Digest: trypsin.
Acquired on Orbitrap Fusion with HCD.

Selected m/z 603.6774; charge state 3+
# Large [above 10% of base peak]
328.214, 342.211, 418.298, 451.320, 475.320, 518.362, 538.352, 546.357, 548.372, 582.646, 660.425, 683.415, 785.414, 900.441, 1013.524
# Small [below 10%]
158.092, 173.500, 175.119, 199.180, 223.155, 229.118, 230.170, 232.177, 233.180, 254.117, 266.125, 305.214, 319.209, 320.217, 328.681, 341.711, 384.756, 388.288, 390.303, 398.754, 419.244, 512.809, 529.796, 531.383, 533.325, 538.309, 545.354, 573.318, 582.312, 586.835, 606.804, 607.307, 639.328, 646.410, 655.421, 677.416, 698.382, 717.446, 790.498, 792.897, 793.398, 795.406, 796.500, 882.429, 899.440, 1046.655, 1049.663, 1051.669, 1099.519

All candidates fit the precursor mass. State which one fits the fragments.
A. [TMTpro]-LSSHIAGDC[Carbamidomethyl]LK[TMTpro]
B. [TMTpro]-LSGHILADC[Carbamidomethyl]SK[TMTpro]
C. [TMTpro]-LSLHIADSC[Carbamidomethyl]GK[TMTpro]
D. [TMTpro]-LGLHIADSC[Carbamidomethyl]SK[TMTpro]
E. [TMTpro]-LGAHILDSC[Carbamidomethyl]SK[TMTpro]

E, which is [TMTpro]-LGAHILDSC[Carbamidomethyl]SK[TMTpro].

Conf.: very strong
Peaks accounted for:
* 229.118 = int LD
* 266.125 = int GAH
* 305.214 = cleaved tag
* 342.211 = b4^2
* 390.303 = a1
* 398.754 = b5^2
* 418.298 = b1
* 451.320 = y1
* 475.320 = b2
* 512.809 = b7^2
* 518.362 = a3
* 538.352 = y2
* 546.357 = b3
* 655.421 = a4
* 683.415 = b4
* 698.382 = y3
* 785.414 = y4
* 796.500 = b5
* 882.429 = y5-H2O
* 900.441 = y5
* 1013.524 = y6